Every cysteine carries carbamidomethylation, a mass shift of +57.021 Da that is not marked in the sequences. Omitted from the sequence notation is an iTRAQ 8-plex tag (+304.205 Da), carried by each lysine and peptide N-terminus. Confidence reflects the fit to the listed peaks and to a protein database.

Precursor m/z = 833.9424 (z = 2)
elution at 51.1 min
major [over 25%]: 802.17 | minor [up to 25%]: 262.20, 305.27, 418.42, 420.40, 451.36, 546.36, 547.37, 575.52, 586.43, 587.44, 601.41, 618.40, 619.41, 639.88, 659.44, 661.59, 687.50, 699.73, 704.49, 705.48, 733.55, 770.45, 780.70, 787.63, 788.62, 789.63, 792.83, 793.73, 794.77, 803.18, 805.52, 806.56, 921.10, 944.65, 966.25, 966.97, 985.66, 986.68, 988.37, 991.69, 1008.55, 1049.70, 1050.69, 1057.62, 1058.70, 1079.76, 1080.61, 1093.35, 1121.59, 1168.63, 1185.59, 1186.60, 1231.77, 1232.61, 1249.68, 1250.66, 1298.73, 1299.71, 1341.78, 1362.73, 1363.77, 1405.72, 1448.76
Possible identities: {"LQLQM[Oxidation]DNLESR": "99%"}
Mods: oxidation on M5 | Calculated mass: 1665.8663 Da | Precursor error: +2.4 ppm | Matched intensity: 26% | Bond coverage: 7 of 10 | Precursor neutral mass: 1665.870 Da | Residues the ladder does not order: N7-E9, S10-R11
Fragment assignments: 262.20 = y2, 618.40 = y5, 733.55 = y6, 1008.55 = y8, 1121.59 = y9, 1249.68 = y10, 418.42 = b1, 546.36 = b2, 659.44 = b3, 787.63 = b4, 1049.70 = b6, 1405.72 = b9, 601.41 = y5-NH3, 1231.77 = y10-H2O, 770.45 = b4-NH3, 547.37 = b2 M+1, 619.41 = y5 M+1, 788.62 = b4 M+1, 1050.69 = b6 M+1, 1250.66 = y10 M+1

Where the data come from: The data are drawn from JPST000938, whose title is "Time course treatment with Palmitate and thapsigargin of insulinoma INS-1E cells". The sample is from Rattus rattus. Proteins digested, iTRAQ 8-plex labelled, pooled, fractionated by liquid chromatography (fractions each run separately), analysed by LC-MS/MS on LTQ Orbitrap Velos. Sample conditions: material: INS-1E insulinoma cells; strain: INS-1E. Digestion: trypsin. Peptides were fragmented with CID and the spectra were recorded on LTQ Orbitrap Velos. MS2 resolution: low (0.5 m/z tolerance).